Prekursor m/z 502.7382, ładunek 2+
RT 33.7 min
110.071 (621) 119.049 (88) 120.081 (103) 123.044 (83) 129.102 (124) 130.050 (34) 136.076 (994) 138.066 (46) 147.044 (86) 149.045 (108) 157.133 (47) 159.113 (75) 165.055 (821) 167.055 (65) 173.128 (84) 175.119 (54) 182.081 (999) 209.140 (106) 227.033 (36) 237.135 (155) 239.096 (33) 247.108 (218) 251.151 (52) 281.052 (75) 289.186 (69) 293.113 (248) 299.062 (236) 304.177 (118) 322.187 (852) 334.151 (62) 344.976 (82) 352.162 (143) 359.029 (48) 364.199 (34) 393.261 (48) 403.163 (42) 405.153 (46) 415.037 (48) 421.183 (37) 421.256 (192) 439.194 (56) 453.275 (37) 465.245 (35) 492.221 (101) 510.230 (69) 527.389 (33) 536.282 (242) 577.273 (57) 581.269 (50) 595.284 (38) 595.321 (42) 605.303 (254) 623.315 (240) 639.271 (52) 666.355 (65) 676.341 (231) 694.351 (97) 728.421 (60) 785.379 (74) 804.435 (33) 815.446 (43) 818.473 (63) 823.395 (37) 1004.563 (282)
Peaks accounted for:
- 182.081: y1 +Y
- 322.187: b3 +ALH
- 421.256: b4 +V
- 536.282: b5 +D
- 623.315: b6 +S
- 694.351: b7 +A
- 823.395: b8 +E
- 293.113: y2-H2O
- 304.177: b3-H2O
- 605.303: b6-H2O
- 676.341: b7-H2O
- 157.133: a2
- 393.261: a4
- 595.321: a6
- 666.355: a7
- 209.140: internal-HV-CO
- 237.135: internal-HV
- 251.151: internal-LH
- 352.162: internal-HVD
- 439.194: internal-HVDS
- 465.245: internal-LHVD
- 110.071: imm(H)
- 136.076: imm(Y)
Likeliest peptide: ALHVDSAEY
Probability: 99%
Calculated mass: 1003.4611 Da; Precursor mass error: +0.8 ppm; Explained intensity: 61%; Backbone bonds with an ion: 6 of 8; Stretches of unproven order: A1-H3

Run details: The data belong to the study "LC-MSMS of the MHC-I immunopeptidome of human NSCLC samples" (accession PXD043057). Sampled organism(s): Homo sapiens. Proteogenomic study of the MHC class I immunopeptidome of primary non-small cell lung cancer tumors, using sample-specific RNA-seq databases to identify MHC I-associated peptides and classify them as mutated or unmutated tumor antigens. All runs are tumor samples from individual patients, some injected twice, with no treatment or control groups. Sample details: material: lung tumor tissue; clinical group: non-small cell lung carcinoma; extract: MHC class I immunoprecipitation (W6/32), eluted peptides. The analysis was done without digesting the sample with a protease. MS instrument: orbitrap.